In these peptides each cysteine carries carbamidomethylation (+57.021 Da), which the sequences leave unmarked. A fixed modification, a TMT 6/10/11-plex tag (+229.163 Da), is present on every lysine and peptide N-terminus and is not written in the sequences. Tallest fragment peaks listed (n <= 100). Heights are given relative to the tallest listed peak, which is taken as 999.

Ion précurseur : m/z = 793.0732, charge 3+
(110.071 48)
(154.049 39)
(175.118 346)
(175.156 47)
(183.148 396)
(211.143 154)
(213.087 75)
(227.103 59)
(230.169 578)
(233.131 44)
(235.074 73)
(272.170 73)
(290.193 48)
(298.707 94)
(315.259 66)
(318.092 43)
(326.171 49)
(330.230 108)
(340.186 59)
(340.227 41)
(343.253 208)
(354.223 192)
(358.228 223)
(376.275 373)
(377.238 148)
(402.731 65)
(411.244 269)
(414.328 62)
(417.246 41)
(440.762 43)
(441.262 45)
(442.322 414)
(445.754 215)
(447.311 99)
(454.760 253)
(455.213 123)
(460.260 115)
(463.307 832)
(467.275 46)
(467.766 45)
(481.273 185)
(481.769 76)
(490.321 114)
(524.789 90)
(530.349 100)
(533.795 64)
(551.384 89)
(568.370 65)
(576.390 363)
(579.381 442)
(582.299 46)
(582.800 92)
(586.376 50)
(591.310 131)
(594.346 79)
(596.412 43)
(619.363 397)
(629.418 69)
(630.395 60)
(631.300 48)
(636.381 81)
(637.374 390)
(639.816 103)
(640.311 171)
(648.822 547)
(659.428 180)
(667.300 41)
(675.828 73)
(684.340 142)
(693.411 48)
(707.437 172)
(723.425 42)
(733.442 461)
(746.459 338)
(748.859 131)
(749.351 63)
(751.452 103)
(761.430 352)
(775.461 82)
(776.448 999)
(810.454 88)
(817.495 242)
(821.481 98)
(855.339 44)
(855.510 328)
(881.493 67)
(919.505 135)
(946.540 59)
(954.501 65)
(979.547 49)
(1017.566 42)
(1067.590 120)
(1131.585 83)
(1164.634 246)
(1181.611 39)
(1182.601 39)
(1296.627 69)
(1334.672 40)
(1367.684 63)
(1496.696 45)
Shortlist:
* LVHQNSASDDAEASM(ox)ISK 0.99
Formula: C93[13C]8H167N25[15N]2O36S; Precursor mass error: -0.8 ppm; Explained intensity: 52%; Bond coverage: 17 of 17; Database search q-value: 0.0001; Precursor neutral mass: 2376.198 Da
Assignments: y2 = 463.307; tag ion = 230.169; b10²⁺ = 648.822; b3 = 579.381; b2 = 442.322; y1 = 376.275; y3 = 576.390; y5-CH4SO = 746.459; b5²⁺ = 411.244; b6²⁺ = 454.760; y6-CH4SO = 817.495; b6-H2O²⁺ = 445.754; b1 = 343.253; b4²⁺ = 354.223; b7-H2O²⁺ = 481.273; y4-CH4SO = 659.428; b4 = 707.437; b10-NH3²⁺ = 640.311; b11²⁺ = 684.340; b12²⁺ = 748.859; b9²⁺ = 591.310; b10-H2O²⁺ = 639.816; b5 = 821.481; b9-NH3²⁺ = 582.800; b8-H2O²⁺ = 524.789; a3 = 551.384; y5 = 810.454; b7-NH3²⁺ = 481.769; b11-NH3²⁺ = 675.828; internal SM(ox) = 235.074; b10 = 1296.627; y6 = 881.493; a1 = 315.259; b5-NH3²⁺ = 402.731; b8²⁺ = 533.795; b11 = 1367.684; a2 = 414.328; y7-CH4SO = 946.540; b7 = 979.547; immonium H = 110.071; b3²⁺ = 290.193; b9-H2O²⁺ = 582.299; internal SDD = 318.092; y4 = 723.425; b9 = 1181.611

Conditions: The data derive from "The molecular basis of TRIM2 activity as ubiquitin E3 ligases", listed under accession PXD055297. The study's record names Homo sapiens and Mus musculus. The sample: method: TMT isobaric labelling, high pH reversed-phase fractionation, nanoLC-MS/MS DDA; fraction: fraction 11. The proteins had been digested by trypsin. Fragment ions were generated by HCD.